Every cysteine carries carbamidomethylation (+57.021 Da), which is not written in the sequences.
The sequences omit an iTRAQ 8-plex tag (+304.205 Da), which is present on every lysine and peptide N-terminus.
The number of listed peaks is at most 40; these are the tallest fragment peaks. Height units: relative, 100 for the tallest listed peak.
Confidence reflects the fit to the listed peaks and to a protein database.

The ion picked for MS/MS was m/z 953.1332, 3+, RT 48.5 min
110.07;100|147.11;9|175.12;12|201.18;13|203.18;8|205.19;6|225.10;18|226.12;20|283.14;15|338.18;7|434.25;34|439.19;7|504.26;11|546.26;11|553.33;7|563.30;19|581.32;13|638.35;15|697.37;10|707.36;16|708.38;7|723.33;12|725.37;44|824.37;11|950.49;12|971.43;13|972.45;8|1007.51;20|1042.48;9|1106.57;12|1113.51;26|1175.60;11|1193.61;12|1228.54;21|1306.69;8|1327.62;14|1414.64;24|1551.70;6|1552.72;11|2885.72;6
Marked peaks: [(175.12, "y1 +R"), (563.30, "y5"), (723.33, "y6 +C"), (824.37, "y7 +T"), (971.43, "y8 +F"), (1042.48, "y9 +A"), (1113.51, "y10 +A"), (1228.54, "y11 +D"), (1327.62, "y12 +V"), (1414.64, "y13 +S"), (1551.70, "y14 +H"), (434.25, "b1 +E"), (581.32, "b2 +F"), (638.35, "b3 +G"), (725.37, "b4 +S"), (950.49, "b6 +PQ"), (1007.51, "b7 +G"), (1106.57, "b8 +V"), (1193.61, "b9 +S"), (1306.69, "b10 +L"), (546.26, "y5-NH3"), (707.36, "b4-H2O"), (1175.60, "b9-H2O"), (553.33, "a2"), (225.10, "internal HS"), (226.12, "internal PQ"), (283.14, "internal PQG"), (338.18, "internal SLH"), (439.19, "internal HSVD"), (110.07, "imm(H)"), (1552.72, "y14 isotope")]
Top candidate: EFGSPQGVSLHSVDAAFTCPGFSR
Confidence in the match: 99%
Also possible: none
Elemental formula: C119[13C]7H189N34[15N]O39S
Calculated monoisotopic mass: 2856.3808 Da
Precursor error: -1.1 ppm
Cleavages seen: 19 of 23
Observed mass: 2856.378 Da
Residues the ladder does not order: P5-Q6, P20-S23

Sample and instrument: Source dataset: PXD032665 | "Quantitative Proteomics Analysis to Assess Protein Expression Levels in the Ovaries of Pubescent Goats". Material from Capra hircus was analysed. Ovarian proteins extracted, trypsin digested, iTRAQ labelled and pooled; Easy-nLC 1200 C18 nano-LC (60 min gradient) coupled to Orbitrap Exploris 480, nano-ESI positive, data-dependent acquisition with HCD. The sample: strain: Anhui white goat; material: ovary; itraq mix: prepubertal and pubertal ovaries. The protease used was trypsin.